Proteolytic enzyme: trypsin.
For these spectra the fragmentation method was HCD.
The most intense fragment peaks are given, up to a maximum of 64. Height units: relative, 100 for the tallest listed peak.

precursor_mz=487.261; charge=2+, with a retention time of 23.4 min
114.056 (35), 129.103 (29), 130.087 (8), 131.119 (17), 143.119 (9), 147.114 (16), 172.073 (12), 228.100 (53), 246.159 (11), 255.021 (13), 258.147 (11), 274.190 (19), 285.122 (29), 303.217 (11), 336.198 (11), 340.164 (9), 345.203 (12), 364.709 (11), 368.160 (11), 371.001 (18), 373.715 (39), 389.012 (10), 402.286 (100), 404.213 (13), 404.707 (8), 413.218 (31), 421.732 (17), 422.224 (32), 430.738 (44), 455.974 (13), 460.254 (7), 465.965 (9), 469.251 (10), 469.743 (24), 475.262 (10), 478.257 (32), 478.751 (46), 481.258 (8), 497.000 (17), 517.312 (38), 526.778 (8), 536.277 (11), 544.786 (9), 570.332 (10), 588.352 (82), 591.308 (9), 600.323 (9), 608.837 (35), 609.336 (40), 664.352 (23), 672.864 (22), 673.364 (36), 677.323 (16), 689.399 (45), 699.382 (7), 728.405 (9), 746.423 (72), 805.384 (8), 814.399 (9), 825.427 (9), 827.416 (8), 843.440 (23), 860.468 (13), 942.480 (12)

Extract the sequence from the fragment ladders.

Precursor record: m/z 487.261 | charge 2+ | neutral mass 972.507 Da.

y ladder (C-terminus first), start = water + proton (19.018):
y1 147.114: +128.096 = K
y2 303.217: +156.103 = R
y3 402.286: +99.069 = V
y4 517.312: +115.026 = D
y5 588.352: +71.040 = A
y6 689.399: +101.047 = T
y7 746.423: +57.024 = G
y8 860.468: +114.045 = N
Step from the last y ion to MH+: 113.05 = A with the terminal +42.01

Series: b; read from: N-terminus; start: a proton (1.007):
b1 114.056: +113.049 = A with the terminal +42.01
b2 228.100: +114.044 = N
b3 285.122: +57.022 = G

The peptide in the match is [Acetyl]-ANGTADVRK, at 972.499 Da by calculation.

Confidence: firm, 99%
Peak identities: 147.114 [y1], 303.217 [y2], 402.286 [y3], 517.312 [y4], 588.352 [y5], 689.399 [y6], 345.203 [y6++], 746.423 [y7], 373.715 [y7++], 860.468 [y8], 430.738 [y8++], 114.056 [b1], 228.100 [b2], 285.122 [b3], 129.103 [y1-H2O], 130.087 [y1-NH3], 336.198 [y6-H2O++], 728.405 [y7-H2O], 364.709 [y7-H2O++], 843.440 [y8-NH3], 421.732 [y8-H2O++], 422.224 [y8-NH3++], 368.160 [b4-H2O], 478.257 [p-H2O++], 478.751 [p-NH3++], 172.073 [int(NG)]